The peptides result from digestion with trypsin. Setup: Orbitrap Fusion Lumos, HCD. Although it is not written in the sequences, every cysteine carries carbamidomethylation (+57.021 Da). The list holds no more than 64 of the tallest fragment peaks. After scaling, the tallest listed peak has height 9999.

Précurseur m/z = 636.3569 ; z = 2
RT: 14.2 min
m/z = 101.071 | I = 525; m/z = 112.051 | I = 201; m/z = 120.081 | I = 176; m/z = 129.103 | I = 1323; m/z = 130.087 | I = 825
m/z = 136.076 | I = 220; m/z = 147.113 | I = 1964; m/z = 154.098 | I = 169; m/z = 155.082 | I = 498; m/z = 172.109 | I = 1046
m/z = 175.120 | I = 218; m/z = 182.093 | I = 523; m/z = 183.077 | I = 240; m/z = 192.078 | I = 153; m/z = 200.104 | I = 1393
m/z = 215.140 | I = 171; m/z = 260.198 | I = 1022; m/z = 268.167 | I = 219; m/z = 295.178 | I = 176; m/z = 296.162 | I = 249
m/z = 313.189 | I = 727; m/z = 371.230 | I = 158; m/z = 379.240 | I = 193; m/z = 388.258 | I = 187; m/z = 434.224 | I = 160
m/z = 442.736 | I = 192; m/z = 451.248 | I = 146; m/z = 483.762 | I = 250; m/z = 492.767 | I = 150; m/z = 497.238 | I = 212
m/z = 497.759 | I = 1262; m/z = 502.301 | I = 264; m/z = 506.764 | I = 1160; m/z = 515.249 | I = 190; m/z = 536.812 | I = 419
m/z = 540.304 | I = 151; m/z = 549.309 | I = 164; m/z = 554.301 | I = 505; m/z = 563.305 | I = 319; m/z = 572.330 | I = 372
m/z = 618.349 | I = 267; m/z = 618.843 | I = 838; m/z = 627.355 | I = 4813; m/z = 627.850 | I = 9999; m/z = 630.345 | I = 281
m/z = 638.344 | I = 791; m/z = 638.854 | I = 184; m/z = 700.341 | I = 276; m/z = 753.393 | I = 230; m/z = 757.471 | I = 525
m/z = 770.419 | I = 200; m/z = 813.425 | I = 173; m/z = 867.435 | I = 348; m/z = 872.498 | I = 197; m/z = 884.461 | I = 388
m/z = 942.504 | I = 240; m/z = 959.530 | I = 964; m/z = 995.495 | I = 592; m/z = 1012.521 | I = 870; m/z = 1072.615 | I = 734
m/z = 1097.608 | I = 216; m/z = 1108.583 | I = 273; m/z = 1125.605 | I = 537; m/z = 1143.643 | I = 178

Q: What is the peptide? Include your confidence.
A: QAISDRVNQIK (near certain, 99%)

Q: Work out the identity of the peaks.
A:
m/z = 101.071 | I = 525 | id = a1; m/z = 112.051 | I = 201 | id = none; m/z = 120.081 | I = 176 | id = none; m/z = 129.103 | I = 1323 | id = y1-H2O; m/z = 130.087 | I = 825 | id = y1-NH3
m/z = 136.076 | I = 220 | id = none; m/z = 147.113 | I = 1964 | id = y1; m/z = 154.098 | I = 169 | id = none; m/z = 155.082 | I = 498 | id = none; m/z = 172.109 | I = 1046 | id = a2
m/z = 175.120 | I = 218 | id = none; m/z = 182.093 | I = 523 | id = b2-H2O; m/z = 183.077 | I = 240 | id = b2-NH3; m/z = 192.078 | I = 153 | id = none; m/z = 200.104 | I = 1393 | id = b2
m/z = 215.140 | I = 171 | id = none; m/z = 260.198 | I = 1022 | id = y2; m/z = 268.167 | I = 219 | id = none; m/z = 295.178 | I = 176 | id = b3-H2O; m/z = 296.162 | I = 249 | id = b3-NH3
m/z = 313.189 | I = 727 | id = b3; m/z = 371.230 | I = 158 | id = y3-NH3; m/z = 379.240 | I = 193 | id = y6^2+; m/z = 388.258 | I = 187 | id = y3; m/z = 434.224 | I = 160 | id = b8-NH3^2+
m/z = 442.736 | I = 192 | id = b8^2+; m/z = 451.248 | I = 146 | id = none; m/z = 483.762 | I = 250 | id = none; m/z = 492.767 | I = 150 | id = none; m/z = 497.238 | I = 212 | id = b5-H2O
m/z = 497.759 | I = 1262 | id = b9-H2O^2+; m/z = 502.301 | I = 264 | id = y4; m/z = 506.764 | I = 1160 | id = b9^2+; m/z = 515.249 | I = 190 | id = b5; m/z = 536.812 | I = 419 | id = y9^2+
m/z = 540.304 | I = 151 | id = none; m/z = 549.309 | I = 164 | id = none; m/z = 554.301 | I = 505 | id = b10-H2O^2+; m/z = 563.305 | I = 319 | id = b10^2+; m/z = 572.330 | I = 372 | id = y10^2+
m/z = 618.349 | I = 267 | id = none; m/z = 618.843 | I = 838 | id = none; m/z = 627.355 | I = 4813 | id = precursor-H2O^2+; m/z = 627.850 | I = 9999 | id = precursor-NH3^2+; m/z = 630.345 | I = 281 | id = none
m/z = 638.344 | I = 791 | id = none; m/z = 638.854 | I = 184 | id = none; m/z = 700.341 | I = 276 | id = none; m/z = 753.393 | I = 230 | id = b7-NH3; m/z = 757.471 | I = 525 | id = y6
m/z = 770.419 | I = 200 | id = b7; m/z = 813.425 | I = 173 | id = none; m/z = 867.435 | I = 348 | id = b8-NH3; m/z = 872.498 | I = 197 | id = y7; m/z = 884.461 | I = 388 | id = b8
m/z = 942.504 | I = 240 | id = y8-NH3; m/z = 959.530 | I = 964 | id = y8; m/z = 995.495 | I = 592 | id = b9-NH3; m/z = 1012.521 | I = 870 | id = b9; m/z = 1072.615 | I = 734 | id = y9
m/z = 1097.608 | I = 216 | id = a10; m/z = 1108.583 | I = 273 | id = b10-NH3; m/z = 1125.605 | I = 537 | id = b10; m/z = 1143.643 | I = 178 | id = y10